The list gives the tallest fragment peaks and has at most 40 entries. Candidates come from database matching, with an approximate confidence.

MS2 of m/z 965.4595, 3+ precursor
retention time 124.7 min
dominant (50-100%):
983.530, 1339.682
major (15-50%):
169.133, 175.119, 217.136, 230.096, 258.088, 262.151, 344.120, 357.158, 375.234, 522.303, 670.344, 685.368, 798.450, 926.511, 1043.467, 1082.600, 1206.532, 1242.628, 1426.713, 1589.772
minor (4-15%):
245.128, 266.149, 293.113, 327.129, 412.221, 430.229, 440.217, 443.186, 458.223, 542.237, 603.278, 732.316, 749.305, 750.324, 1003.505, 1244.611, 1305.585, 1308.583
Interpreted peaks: 175.119 -> y1, 262.151 -> y2, 375.234 -> y3, 522.303 -> y4, 685.368 -> y5, 798.450 -> y6, 926.511 -> y7, 983.530 -> y8, 1082.600 -> y9, 1242.628 -> y10, 1339.682 -> y11, 670.344 -> y11 2+, 1426.713 -> y12, 1589.772 -> y13, 458.223 -> b5, 750.324 -> b7, 1206.532 -> b11, 1305.585 -> b12, 327.129 -> b4-H2O, 440.217 -> b5-H2O, 603.278 -> b6-H2O, 732.316 -> b7-H2O, 430.229 -> a5, 230.096 -> int(PC[Carbamidomethyl]-CO), 258.088 -> int(PC[Carbamidomethyl]), 293.113 -> int(YE), 344.120 -> int(NND), 357.158 -> int(PC[Carbamidomethyl]V), 443.186 -> int(NNDV), 542.237 -> int(PC[Carbamidomethyl]VGQ)
Proposed sequence: AGESIYEINNDVYSPC[Carbamidomethyl]VGQLYFLSR 0.99
Modifications: carbamidomethylation on C16
Mass error: -0.9 ppm
Bonds covered: 16 of 24
From protein: BNR/Asp-box repeat domain protein (SPO2210, Q5LRB9)
Position in protein: 356-380
Species: Ruegeria pomeroyi
Measured neutral mass: 2893.357 Da
Residues the ladder does not order: A1-I5, Y6-E7, I8-D11

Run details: Species in the dataset: Alteromonas macleodii and Ruegeria pomeroyi DSS-3. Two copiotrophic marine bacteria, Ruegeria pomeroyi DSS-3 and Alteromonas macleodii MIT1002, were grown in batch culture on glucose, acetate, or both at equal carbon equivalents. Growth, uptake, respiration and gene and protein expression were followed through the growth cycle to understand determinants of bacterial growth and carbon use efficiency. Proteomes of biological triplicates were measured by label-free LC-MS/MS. Sample conditions: strain: DSS-3; material: cells; medium: glucose + acetate. The proteins underwent trypsin digestion. What were the spectra measured on? Orbitrap Fusion.